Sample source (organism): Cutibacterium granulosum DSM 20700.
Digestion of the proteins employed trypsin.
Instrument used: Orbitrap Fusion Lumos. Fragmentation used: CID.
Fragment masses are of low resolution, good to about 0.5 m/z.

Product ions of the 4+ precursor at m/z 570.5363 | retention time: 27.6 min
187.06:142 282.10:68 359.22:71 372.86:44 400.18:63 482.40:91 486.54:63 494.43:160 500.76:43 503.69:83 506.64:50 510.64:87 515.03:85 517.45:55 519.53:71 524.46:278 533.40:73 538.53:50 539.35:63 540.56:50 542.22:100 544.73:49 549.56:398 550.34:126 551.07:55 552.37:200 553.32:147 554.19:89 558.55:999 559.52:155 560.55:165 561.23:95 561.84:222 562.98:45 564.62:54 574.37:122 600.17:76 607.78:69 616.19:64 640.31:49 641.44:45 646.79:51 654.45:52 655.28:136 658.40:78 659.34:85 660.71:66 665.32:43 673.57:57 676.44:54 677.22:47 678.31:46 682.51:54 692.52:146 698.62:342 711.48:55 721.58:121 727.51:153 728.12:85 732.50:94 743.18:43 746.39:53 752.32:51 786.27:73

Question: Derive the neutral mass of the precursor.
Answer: Multiplying (m/z − 1.00728) by 4 gives a neutral mass of 2278.116 Da.

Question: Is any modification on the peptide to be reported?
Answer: Yes. Modification list: carbamidomethylation on C6 and oxidation on M8.

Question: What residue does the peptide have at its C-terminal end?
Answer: Arginine (R)

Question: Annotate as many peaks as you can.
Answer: 482.40 [y4], 732.50 [y6], 494.43 [y9++], 558.55 [y10++], 658.40 [y12++], 698.62 [y18+++], 727.51 [y19+++], 187.06 [b2], 549.56 [y10-H2O++]

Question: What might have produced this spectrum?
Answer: VSIYHC[Carbamidomethyl]GM[Oxidation]TVQSAPHLGHIR - near certain, 99%

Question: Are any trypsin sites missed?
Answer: None.